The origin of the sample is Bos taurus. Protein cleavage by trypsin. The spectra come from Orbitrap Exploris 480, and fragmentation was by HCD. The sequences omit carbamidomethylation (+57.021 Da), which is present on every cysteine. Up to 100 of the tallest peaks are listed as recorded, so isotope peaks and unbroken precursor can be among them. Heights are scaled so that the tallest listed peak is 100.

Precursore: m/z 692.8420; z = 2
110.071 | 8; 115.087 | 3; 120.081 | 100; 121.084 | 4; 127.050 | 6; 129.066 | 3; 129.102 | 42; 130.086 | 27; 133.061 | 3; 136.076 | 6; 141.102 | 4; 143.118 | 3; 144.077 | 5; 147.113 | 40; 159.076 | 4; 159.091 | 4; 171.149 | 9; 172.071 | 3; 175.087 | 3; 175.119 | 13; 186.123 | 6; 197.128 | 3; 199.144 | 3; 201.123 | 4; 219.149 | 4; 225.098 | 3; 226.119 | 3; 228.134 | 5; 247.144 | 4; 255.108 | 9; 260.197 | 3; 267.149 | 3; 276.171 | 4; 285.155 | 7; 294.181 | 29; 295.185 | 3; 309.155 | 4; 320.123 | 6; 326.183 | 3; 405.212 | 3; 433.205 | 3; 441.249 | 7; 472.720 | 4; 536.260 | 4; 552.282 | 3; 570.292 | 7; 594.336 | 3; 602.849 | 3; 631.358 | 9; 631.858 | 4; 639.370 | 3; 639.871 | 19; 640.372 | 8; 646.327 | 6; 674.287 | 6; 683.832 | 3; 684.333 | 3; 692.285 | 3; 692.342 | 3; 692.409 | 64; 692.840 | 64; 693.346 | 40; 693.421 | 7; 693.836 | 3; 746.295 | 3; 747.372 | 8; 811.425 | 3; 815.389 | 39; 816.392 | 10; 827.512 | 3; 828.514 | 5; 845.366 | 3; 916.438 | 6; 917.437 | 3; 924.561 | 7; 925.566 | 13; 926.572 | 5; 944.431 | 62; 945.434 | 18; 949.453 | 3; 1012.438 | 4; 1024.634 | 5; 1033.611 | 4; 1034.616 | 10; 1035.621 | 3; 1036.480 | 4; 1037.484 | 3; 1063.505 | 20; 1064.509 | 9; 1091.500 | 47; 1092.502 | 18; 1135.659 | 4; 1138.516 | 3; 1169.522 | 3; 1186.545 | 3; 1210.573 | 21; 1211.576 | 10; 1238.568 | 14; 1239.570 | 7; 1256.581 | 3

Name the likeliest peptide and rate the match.
#1 VVDRETDEFFK (very high)

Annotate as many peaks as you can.
ion	m/z
imm(F)	120.08
imm(F) 13C	121.08
y1-H2O	129.10
y1-NH3	130.09
y1	147.11
a2	171.15
b2	199.14
y2-H2O	276.17
y2	294.18
y2 13C	295.19
y3	441.25
b8++	472.72
y8++	536.26
y4-H2O	552.28
y4	570.29
p-H2O++	683.83
p-H2O++ 13C	684.33
p++	692.84
p++ 13C	693.35
b7	815.39
b7 13C	816.39
a8	916.44
a8 13C	917.44
b8	944.43
b8 13C	945.43
a9	1063.51
a9 13C	1064.51
b9	1091.50
b9 13C	1092.50
y9	1186.55
a10	1210.57
a10 13C	1211.58
b10	1238.57
b10 13C	1239.57

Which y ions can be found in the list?
y1, y2, y3, y4, y8 and y9.

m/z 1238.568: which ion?
The peak at m/z 1238.568 is the ion b10, which here means the first 10 residues (VVDRETDEFF), charge 1+.

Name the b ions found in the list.
b2, b7, b8, b9 and b10.

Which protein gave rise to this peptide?
Na(+)/H(+) exchange regulatory cofactor NHE-RF1 (NHERF1, Q3SZK8), residues 238 to 248; the same sequence is also encoded elsewhere (other genes: 1).